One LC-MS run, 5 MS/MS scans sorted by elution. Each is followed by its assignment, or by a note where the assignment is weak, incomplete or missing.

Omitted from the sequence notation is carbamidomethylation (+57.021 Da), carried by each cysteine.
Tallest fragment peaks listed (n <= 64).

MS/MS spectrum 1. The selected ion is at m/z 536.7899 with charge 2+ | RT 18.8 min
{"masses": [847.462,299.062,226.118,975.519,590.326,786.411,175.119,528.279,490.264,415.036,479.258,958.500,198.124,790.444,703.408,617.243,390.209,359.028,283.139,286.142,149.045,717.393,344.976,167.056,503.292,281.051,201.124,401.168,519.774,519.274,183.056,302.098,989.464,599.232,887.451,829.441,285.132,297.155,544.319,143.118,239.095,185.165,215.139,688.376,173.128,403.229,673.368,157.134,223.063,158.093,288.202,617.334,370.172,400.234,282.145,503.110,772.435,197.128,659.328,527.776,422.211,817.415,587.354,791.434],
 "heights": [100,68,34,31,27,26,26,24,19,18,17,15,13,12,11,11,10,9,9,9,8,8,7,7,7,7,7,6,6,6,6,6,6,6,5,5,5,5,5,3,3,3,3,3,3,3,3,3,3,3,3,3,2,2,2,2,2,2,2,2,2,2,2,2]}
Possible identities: {"PQGSLSLSQR": "99%"}
Marked peaks: {"175.119": "y1+", "390.209": "y3+", "503.292": "y4+", "590.326": "y5+", "703.408": "y6+", "790.444": "y7+", "847.462": "y8+", "975.519": "y9+", "226.118": "b2+", "283.139": "b3+", "370.172": "b4+", "158.093": "y1-NH3+", "772.435": "y7-H2O+", "958.500": "y9-NH3+", "479.258": "y9-H2O++", "198.124": "a2+", "528.279": "prec-NH3++", "173.128": "internal SL-CO", "201.124": "internal SL"}

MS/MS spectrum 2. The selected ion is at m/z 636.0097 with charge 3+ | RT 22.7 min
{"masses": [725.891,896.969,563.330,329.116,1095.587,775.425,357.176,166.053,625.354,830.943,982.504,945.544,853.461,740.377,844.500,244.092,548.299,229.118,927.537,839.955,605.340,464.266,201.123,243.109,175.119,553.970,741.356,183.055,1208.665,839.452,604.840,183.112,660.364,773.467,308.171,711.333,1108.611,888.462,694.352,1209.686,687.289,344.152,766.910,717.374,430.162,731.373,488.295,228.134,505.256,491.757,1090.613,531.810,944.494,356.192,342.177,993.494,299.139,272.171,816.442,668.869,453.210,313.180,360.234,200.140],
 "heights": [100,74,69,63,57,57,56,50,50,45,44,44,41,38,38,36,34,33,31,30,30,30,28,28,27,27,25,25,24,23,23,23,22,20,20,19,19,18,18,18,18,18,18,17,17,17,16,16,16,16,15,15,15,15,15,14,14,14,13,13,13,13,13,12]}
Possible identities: {"IDQVNQLLELDHQKRG": "99%"}
Marked peaks: {"360.234": "y3+", "488.295": "y4+", "625.354": "y5+", "313.180": "y5++", "740.377": "y6+", "853.461": "y7+", "982.504": "y8+", "491.757": "y8++", "1095.587": "y9+", "548.299": "y9++", "1208.665": "y10+", "604.840": "y10++", "668.869": "y11++", "725.891": "y12++", "775.425": "y13++", "839.452": "y14++", "896.969": "y15++", "229.118": "b2+", "357.176": "b3+", "717.374": "y12-NH3++", "766.910": "y13-NH3++", "830.943": "y14-NH3++", "888.462": "y15-NH3++", "201.123": "a2+", "200.140": "internal QV-CO", "228.134": "internal QV", "243.109": "internal NQ", "244.092": "internal DQ", "342.177": "internal QVN", "356.192": "internal NQL", "605.340": "y10++ iso1", "839.955": "y14++ iso1"}

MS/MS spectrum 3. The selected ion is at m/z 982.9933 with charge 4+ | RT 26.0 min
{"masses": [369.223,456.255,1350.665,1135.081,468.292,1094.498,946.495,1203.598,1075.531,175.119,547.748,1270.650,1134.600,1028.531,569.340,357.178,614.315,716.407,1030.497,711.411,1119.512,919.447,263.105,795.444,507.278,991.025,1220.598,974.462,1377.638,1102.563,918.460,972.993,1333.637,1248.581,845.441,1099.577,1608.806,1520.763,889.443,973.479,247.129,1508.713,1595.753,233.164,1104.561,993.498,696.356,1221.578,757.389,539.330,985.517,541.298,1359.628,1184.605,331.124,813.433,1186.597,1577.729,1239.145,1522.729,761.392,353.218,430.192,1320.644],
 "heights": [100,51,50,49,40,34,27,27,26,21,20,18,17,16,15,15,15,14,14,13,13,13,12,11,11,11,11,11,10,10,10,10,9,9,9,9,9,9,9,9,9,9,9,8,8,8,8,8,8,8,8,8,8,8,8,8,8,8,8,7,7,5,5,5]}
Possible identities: {"[Carbamyl]-PGTSNSMPPLDVENIQKRIDQSKFQETEFLSPPR": "90%"}
Marked peaks: {"175.119": "y1+", "369.223": "y3+", "456.255": "y4+", "569.340": "y5+", "716.407": "y6+", "845.441": "y7+", "946.495": "y8+", "1075.531": "y9+", "1203.598": "y10+", "1350.665": "y11+", "1333.637": "y11-NH3+", "1577.729": "b15-H2O+", "331.124": "internal DQS", "357.178": "internal ENI"}

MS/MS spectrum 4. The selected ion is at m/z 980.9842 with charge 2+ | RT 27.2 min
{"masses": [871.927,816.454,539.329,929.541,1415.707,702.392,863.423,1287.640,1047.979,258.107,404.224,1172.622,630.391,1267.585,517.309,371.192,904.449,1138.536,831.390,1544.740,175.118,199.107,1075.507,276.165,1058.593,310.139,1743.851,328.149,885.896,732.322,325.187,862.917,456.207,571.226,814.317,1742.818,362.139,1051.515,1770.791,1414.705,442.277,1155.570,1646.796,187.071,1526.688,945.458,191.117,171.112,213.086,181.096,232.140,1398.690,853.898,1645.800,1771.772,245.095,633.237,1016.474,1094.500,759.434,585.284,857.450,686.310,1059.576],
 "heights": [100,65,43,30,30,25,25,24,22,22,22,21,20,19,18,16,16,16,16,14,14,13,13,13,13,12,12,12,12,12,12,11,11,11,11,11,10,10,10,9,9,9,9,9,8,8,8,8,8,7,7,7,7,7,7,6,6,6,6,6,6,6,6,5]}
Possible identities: {"AFPTEQDNEIGELLQTR": "99%"}
Marked peaks: {"175.118": "y1+", "276.165": "y2+", "404.224": "y3+", "517.309": "y4+", "630.391": "y5+", "759.434": "y6+", "816.454": "y7+", "929.541": "y8+", "1058.593": "y9+", "1172.622": "y10+", "1287.640": "y11+", "1415.707": "y12+", "1544.740": "y13+", "1645.800": "y14+", "871.927": "y15++", "945.458": "y16++", "1398.690": "y12-NH3+", "862.917": "y15-H2O++", "863.423": "y15-NH3++", "191.117": "a2+", "171.112": "internal IG", "181.096": "internal PT-H2O", "187.071": "internal GE", "199.107": "internal PT", "258.107": "internal EQ", "310.139": "internal PTE-H2O", "328.149": "internal PTE", "456.207": "internal PTEQ", "1646.796": "y14+ iso1"}

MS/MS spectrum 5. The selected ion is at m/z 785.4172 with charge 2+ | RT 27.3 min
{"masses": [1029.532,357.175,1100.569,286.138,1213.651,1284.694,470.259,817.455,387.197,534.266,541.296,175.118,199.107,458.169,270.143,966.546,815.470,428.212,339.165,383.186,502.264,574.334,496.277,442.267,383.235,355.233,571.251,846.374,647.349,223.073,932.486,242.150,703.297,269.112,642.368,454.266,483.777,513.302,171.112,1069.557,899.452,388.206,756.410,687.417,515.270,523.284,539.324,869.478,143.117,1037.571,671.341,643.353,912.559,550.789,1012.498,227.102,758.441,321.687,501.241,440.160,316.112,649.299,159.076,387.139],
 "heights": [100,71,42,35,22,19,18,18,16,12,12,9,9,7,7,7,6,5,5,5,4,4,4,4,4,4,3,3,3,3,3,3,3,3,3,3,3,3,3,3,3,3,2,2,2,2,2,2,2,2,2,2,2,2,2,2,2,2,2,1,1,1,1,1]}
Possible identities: {"[Acetyl]-KWLAPDGLIFPDR": "80%", "K[Acetyl]WLAPDGLIFPDR": "10%"}
Marked peaks (first sequence): {"175.118": "y1+", "387.197": "y3+", "534.266": "y4+", "647.349": "y5+", "817.455": "y7+", "932.486": "y8+", "1029.532": "y9+", "515.270": "y9++", "1100.569": "y10+", "550.789": "y10++", "1213.651": "y11+", "171.112": "b1+", "1012.498": "y9-NH3+", "143.117": "a1+", "286.138": "internal DGL", "496.277": "internal PDGLI"}

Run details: The material is from Homo sapiens. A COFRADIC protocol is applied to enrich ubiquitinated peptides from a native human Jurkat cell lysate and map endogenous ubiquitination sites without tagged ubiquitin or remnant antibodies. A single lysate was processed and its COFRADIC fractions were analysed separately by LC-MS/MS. Experimental condition: run type: fraction series; strain: Jurkat; material: cell lysate; extract: ubiquitinated peptides (COFRADIC enrichment); method: Q Exactive. Note that fragmentation was by HCD.